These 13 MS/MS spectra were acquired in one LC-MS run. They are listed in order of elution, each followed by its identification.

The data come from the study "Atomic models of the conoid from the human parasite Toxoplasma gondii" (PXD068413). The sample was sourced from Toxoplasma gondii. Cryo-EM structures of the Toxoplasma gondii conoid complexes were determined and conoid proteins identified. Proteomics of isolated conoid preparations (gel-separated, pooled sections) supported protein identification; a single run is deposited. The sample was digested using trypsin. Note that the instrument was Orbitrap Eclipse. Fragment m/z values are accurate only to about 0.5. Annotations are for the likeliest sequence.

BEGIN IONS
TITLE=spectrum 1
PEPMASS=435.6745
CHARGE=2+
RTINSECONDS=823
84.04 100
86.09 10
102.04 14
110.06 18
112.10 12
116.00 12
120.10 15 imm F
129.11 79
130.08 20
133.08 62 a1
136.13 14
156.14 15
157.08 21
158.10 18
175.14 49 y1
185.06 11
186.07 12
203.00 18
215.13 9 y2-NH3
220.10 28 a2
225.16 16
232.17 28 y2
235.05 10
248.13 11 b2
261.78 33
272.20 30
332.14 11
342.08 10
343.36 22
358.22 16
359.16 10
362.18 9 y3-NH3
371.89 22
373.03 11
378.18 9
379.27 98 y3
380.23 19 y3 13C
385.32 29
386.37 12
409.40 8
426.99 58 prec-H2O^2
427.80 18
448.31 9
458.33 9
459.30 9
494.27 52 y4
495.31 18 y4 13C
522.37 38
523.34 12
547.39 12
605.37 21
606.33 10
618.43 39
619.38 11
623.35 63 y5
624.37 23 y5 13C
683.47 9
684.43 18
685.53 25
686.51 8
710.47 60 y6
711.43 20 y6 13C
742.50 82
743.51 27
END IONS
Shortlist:
- C(cam)SEDFGR (0.99)
Precursor mass error: +0.8 ppm
Protein: Rhoptry protein ROP13 (ROP13, A0A125YIL1)
Protein's organism: Toxoplasma gondii

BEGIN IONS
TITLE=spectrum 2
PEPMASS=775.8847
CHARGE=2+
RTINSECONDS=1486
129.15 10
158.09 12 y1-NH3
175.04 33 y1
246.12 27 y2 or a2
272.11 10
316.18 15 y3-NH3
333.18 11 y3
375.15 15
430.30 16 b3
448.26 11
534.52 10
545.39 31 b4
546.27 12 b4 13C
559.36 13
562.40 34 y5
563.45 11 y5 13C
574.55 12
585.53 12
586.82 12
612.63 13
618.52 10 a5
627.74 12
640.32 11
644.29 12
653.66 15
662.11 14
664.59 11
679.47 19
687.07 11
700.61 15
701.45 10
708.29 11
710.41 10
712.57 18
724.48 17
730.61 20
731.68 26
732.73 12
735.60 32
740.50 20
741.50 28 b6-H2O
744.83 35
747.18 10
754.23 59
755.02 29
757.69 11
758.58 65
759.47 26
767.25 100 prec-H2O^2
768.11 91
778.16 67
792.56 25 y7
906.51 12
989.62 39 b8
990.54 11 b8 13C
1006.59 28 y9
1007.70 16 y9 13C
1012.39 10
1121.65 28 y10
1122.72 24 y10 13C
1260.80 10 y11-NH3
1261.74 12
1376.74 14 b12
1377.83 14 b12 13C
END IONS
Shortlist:
- C(cam)LRDTLTETQSAR (0.99)
Precursor mass error: +1.9 ppm
Protein: Myosin heavy chain, putative (TGME49_258060, A0A125YSN0)
Protein's organism: Toxoplasma gondii

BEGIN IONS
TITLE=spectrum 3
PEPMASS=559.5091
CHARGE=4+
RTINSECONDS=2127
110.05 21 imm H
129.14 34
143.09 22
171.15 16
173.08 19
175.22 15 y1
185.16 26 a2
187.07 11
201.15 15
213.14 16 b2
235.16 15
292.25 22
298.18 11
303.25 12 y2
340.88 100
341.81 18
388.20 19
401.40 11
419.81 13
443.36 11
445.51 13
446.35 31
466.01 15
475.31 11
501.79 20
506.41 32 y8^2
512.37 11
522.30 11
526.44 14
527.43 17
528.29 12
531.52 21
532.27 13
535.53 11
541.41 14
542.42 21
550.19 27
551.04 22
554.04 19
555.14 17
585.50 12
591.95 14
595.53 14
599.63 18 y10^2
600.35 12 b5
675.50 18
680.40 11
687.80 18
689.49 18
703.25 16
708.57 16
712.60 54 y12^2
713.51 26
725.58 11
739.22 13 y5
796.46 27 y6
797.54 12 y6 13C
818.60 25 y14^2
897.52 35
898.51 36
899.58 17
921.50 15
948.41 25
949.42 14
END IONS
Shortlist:
- VLSYHPDPEADSKGC(cam)FEQR (0.99)
Precursor mass error: +0.5 ppm
Protein: Uncharacterized protein (TGME49_235380, S8EZW4)
Protein's organism: Toxoplasma gondii

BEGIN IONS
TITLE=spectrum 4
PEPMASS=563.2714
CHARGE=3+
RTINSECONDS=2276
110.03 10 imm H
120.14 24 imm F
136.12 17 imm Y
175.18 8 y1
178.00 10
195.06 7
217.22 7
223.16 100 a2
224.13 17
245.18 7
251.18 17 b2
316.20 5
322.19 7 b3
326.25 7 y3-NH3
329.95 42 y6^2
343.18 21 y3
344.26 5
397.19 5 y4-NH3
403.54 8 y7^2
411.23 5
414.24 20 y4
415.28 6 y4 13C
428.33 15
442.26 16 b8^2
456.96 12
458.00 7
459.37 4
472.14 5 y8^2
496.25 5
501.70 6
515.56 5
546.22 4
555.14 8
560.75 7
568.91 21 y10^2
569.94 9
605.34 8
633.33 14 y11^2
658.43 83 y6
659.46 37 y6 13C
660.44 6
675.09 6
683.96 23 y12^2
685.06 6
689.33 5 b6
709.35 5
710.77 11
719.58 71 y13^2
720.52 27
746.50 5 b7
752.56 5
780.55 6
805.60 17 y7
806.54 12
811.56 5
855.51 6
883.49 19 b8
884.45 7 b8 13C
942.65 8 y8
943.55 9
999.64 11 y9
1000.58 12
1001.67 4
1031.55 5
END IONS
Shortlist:
- SYATEHGHFPFAPAR (0.99)
Precursor mass error: +1.2 ppm
Protein: Transmembrane protein (TGME49_247770, A0A125YGP7)
Protein's organism: Toxoplasma gondii

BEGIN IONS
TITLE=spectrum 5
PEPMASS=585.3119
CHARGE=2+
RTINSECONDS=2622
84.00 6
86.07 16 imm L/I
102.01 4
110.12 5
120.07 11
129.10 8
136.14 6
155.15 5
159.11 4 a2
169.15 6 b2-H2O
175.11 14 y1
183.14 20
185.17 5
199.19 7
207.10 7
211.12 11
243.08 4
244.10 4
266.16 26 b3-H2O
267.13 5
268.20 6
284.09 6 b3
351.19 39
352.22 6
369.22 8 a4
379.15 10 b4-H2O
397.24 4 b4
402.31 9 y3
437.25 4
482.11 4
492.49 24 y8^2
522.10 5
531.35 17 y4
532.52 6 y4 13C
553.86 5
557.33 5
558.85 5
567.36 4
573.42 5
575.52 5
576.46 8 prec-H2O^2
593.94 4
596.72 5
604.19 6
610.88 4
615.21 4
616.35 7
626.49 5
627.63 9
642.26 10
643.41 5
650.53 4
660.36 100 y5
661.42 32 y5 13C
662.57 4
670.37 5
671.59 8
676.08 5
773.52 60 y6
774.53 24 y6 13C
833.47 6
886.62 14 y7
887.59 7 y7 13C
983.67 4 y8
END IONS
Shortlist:
- EGPLIEENIR (0.99)
Precursor mass error: +0.4 ppm
Protein: Elongation factor 2 family protein (TGME49_286080, S8GGS4)
Protein's organism: Toxoplasma gondii

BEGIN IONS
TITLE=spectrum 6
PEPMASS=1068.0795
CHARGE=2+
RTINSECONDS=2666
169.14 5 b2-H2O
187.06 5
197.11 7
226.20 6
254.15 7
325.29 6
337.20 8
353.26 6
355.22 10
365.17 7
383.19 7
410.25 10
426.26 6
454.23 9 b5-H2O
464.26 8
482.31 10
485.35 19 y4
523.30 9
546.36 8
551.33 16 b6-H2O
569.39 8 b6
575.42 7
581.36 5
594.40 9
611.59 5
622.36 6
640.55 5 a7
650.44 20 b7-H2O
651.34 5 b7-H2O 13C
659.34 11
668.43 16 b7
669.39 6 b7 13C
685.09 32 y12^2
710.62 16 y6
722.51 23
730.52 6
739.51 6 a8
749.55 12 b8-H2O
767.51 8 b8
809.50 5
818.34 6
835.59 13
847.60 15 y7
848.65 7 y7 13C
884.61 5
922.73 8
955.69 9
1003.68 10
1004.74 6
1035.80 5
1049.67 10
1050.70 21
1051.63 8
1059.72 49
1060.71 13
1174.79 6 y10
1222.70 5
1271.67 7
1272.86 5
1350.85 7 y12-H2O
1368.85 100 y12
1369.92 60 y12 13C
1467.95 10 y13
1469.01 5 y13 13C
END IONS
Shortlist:
- VSVEGPVVPPDPDHPKPQIK (0.99)
Precursor mass error: +1.0 ppm
Protein: GOLD domain-containing protein (TGME49_237250, S8EZI3)
Protein's organism: Toxoplasma gondii

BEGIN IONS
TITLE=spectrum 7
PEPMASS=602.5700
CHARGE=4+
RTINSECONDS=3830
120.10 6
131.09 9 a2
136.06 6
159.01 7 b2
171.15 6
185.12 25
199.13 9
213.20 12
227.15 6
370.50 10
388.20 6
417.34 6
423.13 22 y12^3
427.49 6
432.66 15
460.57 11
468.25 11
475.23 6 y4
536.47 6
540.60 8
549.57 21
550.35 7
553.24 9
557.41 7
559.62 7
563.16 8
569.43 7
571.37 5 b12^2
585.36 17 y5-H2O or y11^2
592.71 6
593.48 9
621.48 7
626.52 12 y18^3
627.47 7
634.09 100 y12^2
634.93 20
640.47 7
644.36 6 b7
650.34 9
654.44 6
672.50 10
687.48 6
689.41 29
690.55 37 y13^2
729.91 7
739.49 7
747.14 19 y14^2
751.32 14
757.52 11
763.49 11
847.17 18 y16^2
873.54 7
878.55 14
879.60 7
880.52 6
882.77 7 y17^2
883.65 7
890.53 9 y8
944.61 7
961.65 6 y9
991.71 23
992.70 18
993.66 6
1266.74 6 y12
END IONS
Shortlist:
- SAPTSSLASLLLPAHASEAKNEGR (0.99)
Precursor mass error: +0.2 ppm
Protein: ABC transporter transmembrane region domain-containing protein (TGME49_209190, A0A125YYJ9)
Protein's organism: Toxoplasma gondii

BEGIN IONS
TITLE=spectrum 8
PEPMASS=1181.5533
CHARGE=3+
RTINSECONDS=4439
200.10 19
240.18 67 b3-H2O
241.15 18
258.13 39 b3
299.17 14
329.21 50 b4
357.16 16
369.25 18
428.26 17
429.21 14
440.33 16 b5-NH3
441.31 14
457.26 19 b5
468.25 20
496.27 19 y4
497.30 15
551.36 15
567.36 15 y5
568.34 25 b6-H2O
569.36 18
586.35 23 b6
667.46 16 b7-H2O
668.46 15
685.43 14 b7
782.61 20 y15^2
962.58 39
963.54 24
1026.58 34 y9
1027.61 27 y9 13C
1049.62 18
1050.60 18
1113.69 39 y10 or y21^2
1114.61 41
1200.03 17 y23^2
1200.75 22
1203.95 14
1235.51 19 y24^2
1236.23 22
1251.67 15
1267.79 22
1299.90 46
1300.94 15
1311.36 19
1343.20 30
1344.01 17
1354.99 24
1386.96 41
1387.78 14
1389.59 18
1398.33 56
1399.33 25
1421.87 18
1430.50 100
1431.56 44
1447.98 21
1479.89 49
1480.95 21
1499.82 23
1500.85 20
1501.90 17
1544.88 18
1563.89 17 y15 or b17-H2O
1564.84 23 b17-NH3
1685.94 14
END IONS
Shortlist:
- GTVAQEVSSSGAATAYTLVADGGAQHSPQSM(ox)ASFSR (0.90)
Precursor mass error: +0.0 ppm
Protein: Uncharacterized protein (TGME49_225690, S8G5U5)
Protein's organism: Toxoplasma gondii

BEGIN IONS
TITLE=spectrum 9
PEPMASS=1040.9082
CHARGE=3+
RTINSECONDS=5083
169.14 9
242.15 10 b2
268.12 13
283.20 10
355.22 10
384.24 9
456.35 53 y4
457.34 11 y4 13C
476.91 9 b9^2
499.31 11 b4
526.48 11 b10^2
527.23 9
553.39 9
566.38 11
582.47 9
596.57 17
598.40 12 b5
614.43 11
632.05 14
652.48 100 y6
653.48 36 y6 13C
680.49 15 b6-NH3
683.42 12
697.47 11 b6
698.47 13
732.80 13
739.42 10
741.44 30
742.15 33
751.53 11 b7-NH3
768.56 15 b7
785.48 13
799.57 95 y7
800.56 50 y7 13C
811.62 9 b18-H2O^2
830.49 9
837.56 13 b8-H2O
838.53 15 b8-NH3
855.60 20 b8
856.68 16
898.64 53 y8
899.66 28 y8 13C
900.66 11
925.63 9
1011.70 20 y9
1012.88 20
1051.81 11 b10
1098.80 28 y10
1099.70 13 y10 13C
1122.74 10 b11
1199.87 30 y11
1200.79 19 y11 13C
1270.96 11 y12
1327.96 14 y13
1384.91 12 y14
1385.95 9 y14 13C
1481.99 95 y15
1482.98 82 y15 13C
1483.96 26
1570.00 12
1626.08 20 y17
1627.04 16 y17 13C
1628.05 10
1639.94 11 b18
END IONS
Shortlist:
- QLKEVVASPVASASGAGSPGGATSLVFPVPIAR (0.99)
Precursor mass error: +1.6 ppm
Protein: FUSE-binding protein 2 / KH-type splicing regulatory protein (FUBP2, A0A125YI48)
Protein's organism: Toxoplasma gondii

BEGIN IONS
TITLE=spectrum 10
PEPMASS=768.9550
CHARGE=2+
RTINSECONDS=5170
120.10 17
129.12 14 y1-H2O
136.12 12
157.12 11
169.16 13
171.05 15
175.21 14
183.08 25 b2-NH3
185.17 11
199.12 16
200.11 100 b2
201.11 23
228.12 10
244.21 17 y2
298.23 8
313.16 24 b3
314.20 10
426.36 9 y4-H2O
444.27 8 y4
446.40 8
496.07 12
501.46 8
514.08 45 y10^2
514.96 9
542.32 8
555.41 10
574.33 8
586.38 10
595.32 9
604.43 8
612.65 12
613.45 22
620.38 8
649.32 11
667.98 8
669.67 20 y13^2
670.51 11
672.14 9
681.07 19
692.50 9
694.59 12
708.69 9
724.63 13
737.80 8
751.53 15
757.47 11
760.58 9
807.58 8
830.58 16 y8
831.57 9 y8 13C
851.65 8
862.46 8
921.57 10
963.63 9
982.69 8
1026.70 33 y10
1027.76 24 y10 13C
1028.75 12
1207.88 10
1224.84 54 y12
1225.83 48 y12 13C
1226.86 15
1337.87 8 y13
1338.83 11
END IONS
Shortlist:
- AQLPTPVSLVSSLPK (0.90)
Precursor mass error: +2.1 ppm
Protein: Uncharacterized protein (TGME49_234270, S8GEH3)
Protein's organism: Toxoplasma gondii

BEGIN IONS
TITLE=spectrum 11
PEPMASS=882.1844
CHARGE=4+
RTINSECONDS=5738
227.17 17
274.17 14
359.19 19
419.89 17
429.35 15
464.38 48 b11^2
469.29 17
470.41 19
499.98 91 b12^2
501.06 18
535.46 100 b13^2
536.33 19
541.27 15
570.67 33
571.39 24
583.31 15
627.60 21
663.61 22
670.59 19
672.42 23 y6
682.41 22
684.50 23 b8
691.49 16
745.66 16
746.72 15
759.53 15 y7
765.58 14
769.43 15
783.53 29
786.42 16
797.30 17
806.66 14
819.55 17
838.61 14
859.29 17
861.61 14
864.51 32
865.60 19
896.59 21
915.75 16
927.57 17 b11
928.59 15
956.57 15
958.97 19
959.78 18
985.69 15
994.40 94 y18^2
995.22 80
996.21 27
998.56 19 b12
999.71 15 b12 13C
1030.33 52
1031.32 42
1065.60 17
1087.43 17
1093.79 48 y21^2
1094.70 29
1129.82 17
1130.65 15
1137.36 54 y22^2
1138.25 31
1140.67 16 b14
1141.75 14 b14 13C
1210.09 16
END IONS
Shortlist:
- LAGNADAATAAAAAISGAAPVALDGEDFHFSPEVEAK (0.90)
Precursor mass error: +0.7 ppm
Protein: DNA helicase (TGME49_219700, S8EMY3)
Protein's organism: Toxoplasma gondii

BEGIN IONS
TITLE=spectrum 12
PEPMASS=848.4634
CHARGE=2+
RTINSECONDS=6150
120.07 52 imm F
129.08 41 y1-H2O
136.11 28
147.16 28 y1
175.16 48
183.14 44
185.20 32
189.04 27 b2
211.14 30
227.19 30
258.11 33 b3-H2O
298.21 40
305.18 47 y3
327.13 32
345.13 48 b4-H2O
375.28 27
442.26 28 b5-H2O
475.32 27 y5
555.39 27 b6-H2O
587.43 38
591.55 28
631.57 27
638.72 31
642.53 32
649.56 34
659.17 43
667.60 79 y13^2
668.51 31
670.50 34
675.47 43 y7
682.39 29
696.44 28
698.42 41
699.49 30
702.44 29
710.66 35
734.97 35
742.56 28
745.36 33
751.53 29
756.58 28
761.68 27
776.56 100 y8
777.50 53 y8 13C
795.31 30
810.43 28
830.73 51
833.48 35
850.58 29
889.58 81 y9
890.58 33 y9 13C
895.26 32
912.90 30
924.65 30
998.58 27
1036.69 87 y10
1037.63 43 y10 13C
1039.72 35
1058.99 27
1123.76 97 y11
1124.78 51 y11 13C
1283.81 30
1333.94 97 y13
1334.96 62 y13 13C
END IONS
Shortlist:
- TSSSPLSFLTSLAVASK (0.99)
Precursor mass error: +1.9 ppm
Protein: Phosphodiesterase (TGME49_280410, A0A125YZR8)
Protein's organism: Toxoplasma gondii

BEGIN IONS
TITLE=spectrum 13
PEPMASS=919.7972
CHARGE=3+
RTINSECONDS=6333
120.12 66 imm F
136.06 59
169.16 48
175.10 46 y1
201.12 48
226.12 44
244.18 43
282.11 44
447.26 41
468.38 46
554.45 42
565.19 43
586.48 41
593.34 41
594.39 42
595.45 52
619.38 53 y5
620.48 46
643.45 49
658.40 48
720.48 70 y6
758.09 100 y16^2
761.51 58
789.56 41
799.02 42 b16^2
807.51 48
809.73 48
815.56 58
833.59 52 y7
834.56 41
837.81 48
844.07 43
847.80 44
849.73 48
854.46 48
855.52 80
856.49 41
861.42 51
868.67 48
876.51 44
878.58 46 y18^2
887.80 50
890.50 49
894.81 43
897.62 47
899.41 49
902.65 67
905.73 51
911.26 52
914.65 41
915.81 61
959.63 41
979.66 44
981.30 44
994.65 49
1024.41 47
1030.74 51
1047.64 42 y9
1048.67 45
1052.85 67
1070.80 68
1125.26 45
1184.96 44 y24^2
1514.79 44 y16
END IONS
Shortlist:
- EFLPFLSPALQPGAGAGGDVLTGEEER (0.90)
Precursor mass error: +1.5 ppm
Protein: HECT-type E3 ubiquitin transferase (TGME49_295710, S8GV37)
Protein's organism: Toxoplasma gondii